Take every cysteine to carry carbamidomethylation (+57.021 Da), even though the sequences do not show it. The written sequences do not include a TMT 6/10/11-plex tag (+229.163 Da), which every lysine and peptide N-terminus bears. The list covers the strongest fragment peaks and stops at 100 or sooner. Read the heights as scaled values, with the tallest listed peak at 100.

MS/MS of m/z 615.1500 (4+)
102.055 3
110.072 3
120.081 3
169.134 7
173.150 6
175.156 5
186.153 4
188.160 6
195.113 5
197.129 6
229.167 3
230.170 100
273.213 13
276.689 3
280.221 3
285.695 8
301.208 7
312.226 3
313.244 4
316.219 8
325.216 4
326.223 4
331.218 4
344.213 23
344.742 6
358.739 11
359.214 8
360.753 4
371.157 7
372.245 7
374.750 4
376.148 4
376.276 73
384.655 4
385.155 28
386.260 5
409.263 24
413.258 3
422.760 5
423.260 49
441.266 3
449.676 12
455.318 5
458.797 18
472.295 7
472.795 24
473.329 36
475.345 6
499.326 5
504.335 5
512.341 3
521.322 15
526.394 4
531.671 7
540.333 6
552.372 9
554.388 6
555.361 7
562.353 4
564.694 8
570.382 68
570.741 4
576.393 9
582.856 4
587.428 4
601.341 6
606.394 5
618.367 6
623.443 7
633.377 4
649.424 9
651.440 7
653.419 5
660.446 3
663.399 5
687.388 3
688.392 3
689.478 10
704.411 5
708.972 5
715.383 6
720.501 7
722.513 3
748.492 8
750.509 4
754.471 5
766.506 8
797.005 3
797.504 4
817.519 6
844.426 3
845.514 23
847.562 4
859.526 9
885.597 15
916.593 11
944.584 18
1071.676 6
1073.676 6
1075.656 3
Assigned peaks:
y1 +K: 376.276
y2 +P: 473.329
y3 +P: 570.382
y3++: 285.695
y5 +PV: 766.506
y8++ +PKV: 660.446
y9++ +P: 708.972
b1 +K: 587.428
b2++ +E: 358.739
b3 +E: 845.514
b3++: 423.260
b4 +V: 944.584
b4++: 472.795
b5++ +P: 521.322
b8++ +PPK: 797.005
b8+++: 531.671
b9+++ +V: 564.694
y2-H2O: 455.318
y3-H2O: 552.372
y4-H2O: 651.440
a3: 817.519
a4: 916.593
int(PKV): 554.388
int(PPPK): 649.424
int(PPPKV): 748.492
int(PKVPV): 750.509
int(PPKVPV): 847.562
imm E: 102.055
cleaved tag: 230.170
b8++ M+1: 797.504
Rank 1: KEEVPPPKVPVPPK, high
Modifications: only the fixed ones | Calculated mass: 2456.5542 Da | Intensity explained: 54% | Backbone bonds with an ion: 11 of 13 | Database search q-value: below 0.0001 | Protein: Titin (Ttn, A2ASS6) | Organism: Mus musculus | Order taken from the database: P7-K8, P10-V11

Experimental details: Material from Mus musculus was analysed. The sample: material: skeletal muscle. Proteins were cut into peptides with trypsin. The mass spectrometer was Q Exactive HF.